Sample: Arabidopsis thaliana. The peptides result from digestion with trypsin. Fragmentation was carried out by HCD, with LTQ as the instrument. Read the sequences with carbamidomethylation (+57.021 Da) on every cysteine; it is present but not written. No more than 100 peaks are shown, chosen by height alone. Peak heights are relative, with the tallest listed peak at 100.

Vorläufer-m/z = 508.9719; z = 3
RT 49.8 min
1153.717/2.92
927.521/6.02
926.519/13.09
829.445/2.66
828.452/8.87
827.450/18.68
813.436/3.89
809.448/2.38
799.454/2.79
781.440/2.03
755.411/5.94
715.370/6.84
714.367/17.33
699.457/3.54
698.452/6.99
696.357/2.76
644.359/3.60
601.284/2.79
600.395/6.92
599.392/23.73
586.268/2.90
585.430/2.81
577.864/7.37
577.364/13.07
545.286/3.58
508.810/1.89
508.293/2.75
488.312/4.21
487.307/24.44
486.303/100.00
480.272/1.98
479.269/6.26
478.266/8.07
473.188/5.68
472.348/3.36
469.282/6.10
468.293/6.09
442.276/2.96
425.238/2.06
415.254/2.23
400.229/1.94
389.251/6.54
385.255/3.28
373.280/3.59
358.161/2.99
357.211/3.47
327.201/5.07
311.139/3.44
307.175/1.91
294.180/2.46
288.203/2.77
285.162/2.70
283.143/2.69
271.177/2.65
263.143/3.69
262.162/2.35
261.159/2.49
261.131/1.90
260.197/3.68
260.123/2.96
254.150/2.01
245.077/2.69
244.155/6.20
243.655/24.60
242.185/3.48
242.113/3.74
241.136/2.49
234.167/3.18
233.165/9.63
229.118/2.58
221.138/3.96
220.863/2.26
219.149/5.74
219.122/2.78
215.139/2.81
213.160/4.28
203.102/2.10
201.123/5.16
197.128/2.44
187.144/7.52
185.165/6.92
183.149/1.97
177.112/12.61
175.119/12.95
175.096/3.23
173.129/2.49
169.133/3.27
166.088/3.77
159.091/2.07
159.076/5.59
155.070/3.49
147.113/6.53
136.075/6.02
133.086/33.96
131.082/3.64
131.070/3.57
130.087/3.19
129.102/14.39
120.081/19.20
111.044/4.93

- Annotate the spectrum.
  175.12 [y1+ +R], 288.20 [y2+ +I], 389.25 [y3+ +T], 486.30 [y4+ +P], 243.66 [y4++], 599.39 [y5+ +I], 698.45 [y6+ +V], 242.19 [b2+ +LK], 357.21 [b3+ +D], 714.37 [b6+ +ELD], 827.45 [b7+ +I], 926.52 [b8+ +V], 271.18 [y2-NH3+], 468.29 [y4-H2O+], 469.28 [y4-NH3+], 696.36 [b6-H2O+], 809.45 [b7-H2O+], 799.45 [a7+], 185.17 [int. IV-CO], 187.14 [int. TI-CO], 197.13 [int. TI-H2O], 201.12 [int. LD-CO], 213.16 [int. IV], 215.14 [int. TI], 229.12 [int. LD], 245.08 [int. DE], 358.16 [int. DEL], 473.19 [int. DELD], 244.16 [y4++ isotope], 487.31 [y4+ isotope], 488.31 [y4+ 2nd isotope], 600.40 [y5+ isotope], 699.46 [y6+ isotope], 715.37 [b6+ isotope], 828.45 [b7+ isotope], 927.52 [b8+ isotope]

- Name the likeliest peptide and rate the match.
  {"LKDELDIVIPTIR": "98%"}

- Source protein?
  UDP-arabinopyranose mutase 2 (RGP2, Q9LFW1), residues 18 to 30; the same sequence is also encoded elsewhere (other genes: 4).

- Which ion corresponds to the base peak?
  The ion at m/z 486.303 is y4+, corresponding to the last 4 residues (PTIR), charge 1+.

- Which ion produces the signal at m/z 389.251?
  The signal at m/z 389.251 is annotated y3+: the last 3 residues (TIR), charge 1+.

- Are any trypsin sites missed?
  Yes: after K2 (1 in all).